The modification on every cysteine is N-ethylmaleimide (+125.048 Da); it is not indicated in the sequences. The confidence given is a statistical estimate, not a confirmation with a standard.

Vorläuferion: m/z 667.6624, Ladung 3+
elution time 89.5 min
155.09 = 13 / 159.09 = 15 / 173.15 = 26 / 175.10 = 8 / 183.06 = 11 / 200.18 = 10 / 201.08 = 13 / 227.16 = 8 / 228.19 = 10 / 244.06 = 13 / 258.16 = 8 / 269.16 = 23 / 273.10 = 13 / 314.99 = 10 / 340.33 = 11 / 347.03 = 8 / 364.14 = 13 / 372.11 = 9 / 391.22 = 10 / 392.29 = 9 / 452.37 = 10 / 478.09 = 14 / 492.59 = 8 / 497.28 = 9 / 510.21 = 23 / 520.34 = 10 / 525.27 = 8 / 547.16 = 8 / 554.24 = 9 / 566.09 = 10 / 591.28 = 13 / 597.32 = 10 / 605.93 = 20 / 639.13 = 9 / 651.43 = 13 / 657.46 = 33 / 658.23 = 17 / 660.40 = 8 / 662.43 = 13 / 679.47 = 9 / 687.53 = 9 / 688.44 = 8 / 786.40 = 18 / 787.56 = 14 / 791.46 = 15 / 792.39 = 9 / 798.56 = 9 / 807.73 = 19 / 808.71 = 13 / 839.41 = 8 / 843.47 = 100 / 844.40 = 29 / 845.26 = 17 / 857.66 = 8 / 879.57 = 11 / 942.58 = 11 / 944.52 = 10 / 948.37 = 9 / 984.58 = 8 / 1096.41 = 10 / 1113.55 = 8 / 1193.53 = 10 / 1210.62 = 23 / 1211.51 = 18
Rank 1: SLYAENLPGNVGEFTAYR
Estimated probability: 99%
Modifications: none
Molecular formula: C90H133N23O29
Share of listed intensity explained: 45%
Bond coverage: 11 of 17
Protein: Leukocyte receptor cluster member 8 (LENG8, Q96PV6)
Measured neutral mass: 1999.965 Da
Residues the ladder does not order: S1-L2, A4-N6, G9-N10, T15-Y17
Fragment annotation: [(173.15, "a_2"), (175.10, "y_1"), (201.08, "b_2"), (364.14, "b_3"), (391.22, "y_3-H2O"), (510.21, "y_4"), (605.93, "y_11^2+"), (657.46, "y_5"), (660.40, "b_6-H2O"), (662.43, "y_12^2+"), (786.40, "y_6"), (791.46, "b_7"), (792.39, "b_7 13C"), (843.47, "y_7"), (844.40, "y_7 13C"), (942.58, "y_8"), (1113.55, "y_10"), (1210.62, "y_11"), (1211.51, "y_11 13C")]

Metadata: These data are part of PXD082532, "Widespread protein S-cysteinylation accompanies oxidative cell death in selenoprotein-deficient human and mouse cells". Organisms in this study: Homo sapiens and Mus musculus. The sample: extract: in-gel tryptic digest. Proteolytic enzyme: trypsin. The fragmentation method was HCD, and the measurements were made on Orbitrap Fusion Lumos. Fragment m/z values are accurate only to about 0.5.